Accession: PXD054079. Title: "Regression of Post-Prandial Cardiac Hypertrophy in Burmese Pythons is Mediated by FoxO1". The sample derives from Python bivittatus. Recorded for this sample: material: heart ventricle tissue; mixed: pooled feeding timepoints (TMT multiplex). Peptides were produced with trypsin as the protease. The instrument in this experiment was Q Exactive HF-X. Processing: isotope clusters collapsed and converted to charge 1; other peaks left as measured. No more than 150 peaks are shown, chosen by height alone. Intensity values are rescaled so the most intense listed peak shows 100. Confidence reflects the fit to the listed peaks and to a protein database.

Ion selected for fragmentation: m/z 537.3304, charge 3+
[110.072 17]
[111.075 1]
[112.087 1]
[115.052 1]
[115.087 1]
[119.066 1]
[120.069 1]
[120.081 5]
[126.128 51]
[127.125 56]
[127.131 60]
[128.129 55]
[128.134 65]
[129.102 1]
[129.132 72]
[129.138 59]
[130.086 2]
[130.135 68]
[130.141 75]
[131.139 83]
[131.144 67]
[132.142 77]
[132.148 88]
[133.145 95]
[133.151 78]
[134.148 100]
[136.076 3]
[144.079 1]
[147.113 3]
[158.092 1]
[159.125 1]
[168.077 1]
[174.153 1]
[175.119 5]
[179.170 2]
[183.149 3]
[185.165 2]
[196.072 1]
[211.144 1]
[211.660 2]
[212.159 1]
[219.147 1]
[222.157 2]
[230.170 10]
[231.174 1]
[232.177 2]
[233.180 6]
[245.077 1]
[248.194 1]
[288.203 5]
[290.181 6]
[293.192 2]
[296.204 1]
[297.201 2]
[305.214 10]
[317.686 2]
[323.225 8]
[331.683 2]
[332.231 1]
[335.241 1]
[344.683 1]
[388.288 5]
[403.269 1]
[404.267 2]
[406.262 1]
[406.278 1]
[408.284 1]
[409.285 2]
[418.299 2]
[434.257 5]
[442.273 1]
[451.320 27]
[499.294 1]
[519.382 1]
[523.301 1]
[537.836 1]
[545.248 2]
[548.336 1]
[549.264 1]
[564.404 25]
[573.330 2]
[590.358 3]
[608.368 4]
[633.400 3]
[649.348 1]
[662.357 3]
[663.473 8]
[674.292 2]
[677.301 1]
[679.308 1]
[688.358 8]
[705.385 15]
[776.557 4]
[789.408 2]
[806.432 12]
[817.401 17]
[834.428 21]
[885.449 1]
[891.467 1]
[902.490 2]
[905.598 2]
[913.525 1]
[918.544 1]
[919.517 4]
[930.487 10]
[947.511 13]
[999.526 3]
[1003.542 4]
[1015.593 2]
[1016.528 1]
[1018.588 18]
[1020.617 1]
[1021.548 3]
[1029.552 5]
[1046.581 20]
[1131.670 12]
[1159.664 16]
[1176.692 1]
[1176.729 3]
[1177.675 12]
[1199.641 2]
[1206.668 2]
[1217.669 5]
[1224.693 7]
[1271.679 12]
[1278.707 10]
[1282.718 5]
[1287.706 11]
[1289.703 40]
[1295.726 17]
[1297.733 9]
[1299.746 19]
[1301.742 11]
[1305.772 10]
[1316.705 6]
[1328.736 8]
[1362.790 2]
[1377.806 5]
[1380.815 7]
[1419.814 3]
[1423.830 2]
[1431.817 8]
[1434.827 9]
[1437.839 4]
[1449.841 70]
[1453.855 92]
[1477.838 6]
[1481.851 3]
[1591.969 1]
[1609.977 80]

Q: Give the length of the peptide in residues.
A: It has 8 residues.

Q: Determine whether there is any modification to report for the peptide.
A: Yes. On the peptide: a TMTpro tag on the N-terminus and a TMTpro tag on K8.

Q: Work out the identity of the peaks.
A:
mz,ion
112.087,immonium R-NH3
126.128,tag reporter
127.125,tag reporter
127.131,tag reporter
128.129,tag reporter
128.134,tag reporter
129.132,tag reporter
129.138,tag reporter
130.135,tag reporter
130.141,tag reporter
131.139,tag reporter
131.144,tag reporter
132.142,tag reporter
132.148,tag reporter
133.145,tag reporter
133.151,tag reporter
134.148,tag reporter
305.214,intact tag
344.683,b3-NH3²⁺
406.262,a1
434.257,b1
451.320,y1
564.404,y2
573.330,b2-NH3
590.358,b2
663.473,y3
688.358,b3-NH3
705.385,b3
776.557,y4
806.432,a4
817.401,b4-NH3
834.428,b4
905.598,y5
919.517,a5
930.487,b5-NH3
947.511,b5
1018.588,a6
1029.552,b6-NH3
1046.581,b6
1131.670,a7
1159.664,b7
1176.729,y7
1609.977,precursor

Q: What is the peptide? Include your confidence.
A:
* [TMTpro]-ERDELVLK[TMTpro] [0.99]

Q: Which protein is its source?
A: CAP-Gly domain-containing linker protein 1 isoform X1 (CLIP1, A0A9F5INY3), residues 1826 to 1833.